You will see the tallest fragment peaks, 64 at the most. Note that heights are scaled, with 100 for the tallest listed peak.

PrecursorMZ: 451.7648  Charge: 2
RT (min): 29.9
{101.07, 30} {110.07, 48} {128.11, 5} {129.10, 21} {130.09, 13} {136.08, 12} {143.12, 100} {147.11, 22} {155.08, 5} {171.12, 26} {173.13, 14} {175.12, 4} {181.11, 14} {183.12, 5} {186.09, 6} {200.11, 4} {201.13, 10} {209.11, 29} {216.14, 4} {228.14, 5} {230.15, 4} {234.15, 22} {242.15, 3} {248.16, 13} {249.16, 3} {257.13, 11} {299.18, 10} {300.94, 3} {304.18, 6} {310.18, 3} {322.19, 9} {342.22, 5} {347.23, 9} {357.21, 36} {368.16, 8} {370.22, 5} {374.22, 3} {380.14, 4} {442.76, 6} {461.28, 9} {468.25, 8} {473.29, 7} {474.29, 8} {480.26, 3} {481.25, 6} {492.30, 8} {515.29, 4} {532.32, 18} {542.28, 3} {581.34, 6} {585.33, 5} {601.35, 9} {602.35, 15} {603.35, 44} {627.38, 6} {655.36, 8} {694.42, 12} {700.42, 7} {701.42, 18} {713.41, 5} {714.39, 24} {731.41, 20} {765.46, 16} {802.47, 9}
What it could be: {"HAIIGYTK": "confident, 99%"}
Chemical formula: C42H67N11O11 | Error: +14.3 ppm | Explained intensity: 32% | Backbone bonds with an ion: 7 of 7 | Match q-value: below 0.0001 | Measured neutral mass: 901.515 Da | Order not shown by the fragments: none
Ion assignments: 110.07 is H immonium, 129.10 is y1-H2O, 130.09 is y1-NH3, 136.08 is Y immonium, 147.11 is y1, 181.11 is a2, 209.11 is b2, 230.15 is y2-H2O, 248.16 is y2, 304.18 is b3-H2O, 322.19 is b3, 442.76 is parent-H2O^2+, 468.25 is y4, 474.29 is b5-H2O, 492.30 is b5, 581.34 is y5, 655.36 is b6, 694.42 is y6, 765.46 is y7
Further peaks fit a co-eluting peptide: GLQAANISK [z=2] - 171.12 is b2, 234.15 is y2, 299.18 is b3, 347.23 is y3, 370.22 is b4, 461.28 is y4, 532.32 is y5, 603.35 is y6, 731.41 is y7

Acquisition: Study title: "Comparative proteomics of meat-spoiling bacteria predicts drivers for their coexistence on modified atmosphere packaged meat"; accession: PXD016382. Digestion was done with trypsin. Mass spectrometer Q Exactive HF-X, fragmentation HCD.